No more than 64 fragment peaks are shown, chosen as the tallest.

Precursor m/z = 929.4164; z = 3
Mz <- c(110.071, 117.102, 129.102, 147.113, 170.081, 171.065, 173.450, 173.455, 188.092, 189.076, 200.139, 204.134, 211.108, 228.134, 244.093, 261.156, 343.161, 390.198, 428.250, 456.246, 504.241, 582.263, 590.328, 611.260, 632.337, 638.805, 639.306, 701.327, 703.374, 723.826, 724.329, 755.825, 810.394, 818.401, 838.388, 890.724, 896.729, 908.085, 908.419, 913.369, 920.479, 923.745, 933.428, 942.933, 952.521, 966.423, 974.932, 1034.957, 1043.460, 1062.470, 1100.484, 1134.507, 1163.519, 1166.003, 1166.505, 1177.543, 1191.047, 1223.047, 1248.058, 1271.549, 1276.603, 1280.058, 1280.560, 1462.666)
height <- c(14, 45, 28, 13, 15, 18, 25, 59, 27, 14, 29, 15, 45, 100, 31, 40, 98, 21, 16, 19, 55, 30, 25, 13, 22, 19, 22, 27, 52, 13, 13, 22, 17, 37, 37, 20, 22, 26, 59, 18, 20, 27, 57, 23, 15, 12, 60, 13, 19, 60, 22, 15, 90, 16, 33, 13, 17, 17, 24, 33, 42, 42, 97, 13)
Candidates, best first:
  VQDLMNHPQNM(ox)GELTEDDAKNEGGK (99%)
PTMs: oxidation on M11
Molecular formula: C112H180N34O45S2
Calculated monoisotopic mass: 2785.2283 Da
Error: -0.3 ppm
Bond coverage: 20 of 24
Neutral mass: 2785.227 Da
Order not shown by the fragments: V1-Q2, P8-N10, G12-E13
Peak identities: 110.07 immonium H, 129.10 y1-H2O, 147.11 y1, 200.14 a2, 204.13 y2, 211.11 b2-NH3, 228.13 b2, 244.09 internal QD, 261.16 y3, 343.16 b3, 390.20 y4, 428.25 a4, 456.25 b4, 504.24 y5, 582.26 y11^2+, 632.34 y6, 638.81 y12^2+, 639.31 y12^2+ isotope, 701.33 b6, 703.37 y7, 755.83 b13^2+, 810.39 a7, 818.40 y8, 838.39 b7, 908.09 precursor-CH4SO^3+, 908.42 precursor-CH4SO^3+ isotope, 923.75 precursor-NH3^3+, 933.43 y9, 942.93 y18-CH4SO^2+, 966.42 y18-NH3^2+, 974.93 y18^2+, 1034.96 y19-NH3^2+, 1043.46 y19^2+, 1062.47 y10, 1100.48 y20^2+, 1163.52 y11, 1166.00 y21^2+, 1166.51 y21^2+ isotope, 1177.54 b10, 1248.06 y23-CH4SO^2+, 1271.55 y23-NH3^2+, 1276.60 y12, 1280.06 y23^2+, 1280.56 y23^2+ isotope, 1462.67 y14

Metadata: Species in the dataset: Sulfurospirillum multivorans and Sulfurospirillum cavolei NBRC 109482. The sample: material: cells; extract: crude extract, short SDS gel cleanup. Proteolysis: trypsin. Fragmentation was carried out by HCD, with Orbitrap Fusion as the instrument.